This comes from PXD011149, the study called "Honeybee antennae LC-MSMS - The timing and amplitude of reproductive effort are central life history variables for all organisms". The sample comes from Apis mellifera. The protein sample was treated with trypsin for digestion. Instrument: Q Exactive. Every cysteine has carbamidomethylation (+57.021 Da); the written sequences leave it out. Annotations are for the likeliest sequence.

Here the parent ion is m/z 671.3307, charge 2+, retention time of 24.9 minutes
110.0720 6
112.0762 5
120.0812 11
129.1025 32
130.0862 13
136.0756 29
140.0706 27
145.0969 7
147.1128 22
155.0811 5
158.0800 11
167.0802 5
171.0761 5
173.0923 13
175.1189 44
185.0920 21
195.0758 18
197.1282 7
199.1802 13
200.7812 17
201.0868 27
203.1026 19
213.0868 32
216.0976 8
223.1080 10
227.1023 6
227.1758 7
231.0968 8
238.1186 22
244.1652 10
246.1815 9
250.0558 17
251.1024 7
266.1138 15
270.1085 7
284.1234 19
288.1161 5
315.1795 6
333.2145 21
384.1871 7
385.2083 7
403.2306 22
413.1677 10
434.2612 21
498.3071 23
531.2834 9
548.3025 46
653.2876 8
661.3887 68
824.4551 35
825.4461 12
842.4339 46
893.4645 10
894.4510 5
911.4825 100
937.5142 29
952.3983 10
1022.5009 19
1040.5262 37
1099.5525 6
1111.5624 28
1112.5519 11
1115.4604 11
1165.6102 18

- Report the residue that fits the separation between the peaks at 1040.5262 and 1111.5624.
  The gap equals 71.0362 and corresponds to alanine (A), which has a residue mass of 71.0371.

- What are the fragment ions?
  * 147.1128 = y1 +K
* 246.1815 = y2 +V
* 333.2145 = y3 +S
* 434.2612 = y4 +T
* 548.3025 = y5 +N
* 661.3887 = y6 +L
* 824.4551 = y7 +Y
* 911.4825 = y8 +S
* 1040.5262 = y9 +E
* 1111.5624 = y10 +A
* 231.0968 = b2 +ET
* 129.1025 = y1-H2O
* 130.0862 = y1-NH3
* 893.4645 = y8-H2O
* 894.4510 = y8-NH3
* 213.0868 = b2-H2O
* 284.1234 = b3-H2O
* 413.1677 = b4-H2O
* 203.1026 = a2
* 145.0969 = TA-CO internal
* 155.0811 = TA-H2O internal
* 173.0923 = TA internal
* 201.0868 = AE internal
* 216.0976 = NT internal
* 223.1080 = SY-CO internal
* 251.1024 = SY internal
* 136.0756 = immonium Y

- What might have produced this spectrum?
  ETAESYLNTSVK - 0.99